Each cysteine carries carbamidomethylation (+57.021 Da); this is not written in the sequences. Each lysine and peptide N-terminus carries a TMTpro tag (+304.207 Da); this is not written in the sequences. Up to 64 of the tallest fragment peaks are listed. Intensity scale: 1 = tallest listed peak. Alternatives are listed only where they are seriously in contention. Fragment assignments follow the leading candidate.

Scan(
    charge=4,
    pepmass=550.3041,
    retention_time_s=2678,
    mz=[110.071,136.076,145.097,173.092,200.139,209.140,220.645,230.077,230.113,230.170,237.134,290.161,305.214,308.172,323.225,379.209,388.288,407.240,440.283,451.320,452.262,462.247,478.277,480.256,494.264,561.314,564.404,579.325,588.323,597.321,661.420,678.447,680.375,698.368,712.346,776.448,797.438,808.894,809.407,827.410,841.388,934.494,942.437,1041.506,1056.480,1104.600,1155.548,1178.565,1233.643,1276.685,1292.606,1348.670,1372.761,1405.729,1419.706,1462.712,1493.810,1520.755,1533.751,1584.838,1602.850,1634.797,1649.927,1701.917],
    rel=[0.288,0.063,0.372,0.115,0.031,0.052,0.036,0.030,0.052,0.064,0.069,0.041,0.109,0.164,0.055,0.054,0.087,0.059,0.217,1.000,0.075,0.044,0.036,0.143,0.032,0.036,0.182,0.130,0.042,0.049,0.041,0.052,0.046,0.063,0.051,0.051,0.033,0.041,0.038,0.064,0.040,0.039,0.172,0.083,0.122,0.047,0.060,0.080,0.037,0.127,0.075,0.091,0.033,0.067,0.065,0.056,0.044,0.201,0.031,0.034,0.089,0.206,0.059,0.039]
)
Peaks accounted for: 451.320: y(1) | 564.404: y(2) | 678.447: y(3) | 1276.685: b(9) | 1405.729: b(10) | 1520.755: b(11) | 1634.797: b(12) | 661.420: y(3)-NH3 | 776.448: y(4)-NH3 | 808.894: b(12)-H2O++ | 308.172: internal GLH | 379.209: internal AGLH | 407.240: internal GLHV | 110.071: imm H | 136.076: imm Y | 305.214: tag ion
Ranked matches:
1. TAGLHVTEYEDNLK (confidence 90%)
PTMs: only the fixed ones
Calculated monoisotopic mass: 2197.1876 Da
Cleavages seen: 5 of 13
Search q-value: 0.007
From protein: Electron transfer flavoprotein-ubiquinone oxidoreductase, mitochondrial (Etfdh, Q6UPE1)
Residues: 426-439
Order not shown by the fragments: T1-Y9

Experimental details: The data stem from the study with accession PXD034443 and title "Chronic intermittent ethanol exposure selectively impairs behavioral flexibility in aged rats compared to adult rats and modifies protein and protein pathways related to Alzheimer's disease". Source organism: Rattus norvegicus. Recorded for this sample: material: hippocampus; time: young adult (8 weeks old at start); tmt mix: ethanol gavage and water gavage rats; fraction: 21. Proteins were digested with trypsin. Data were collected on Q Exactive HF.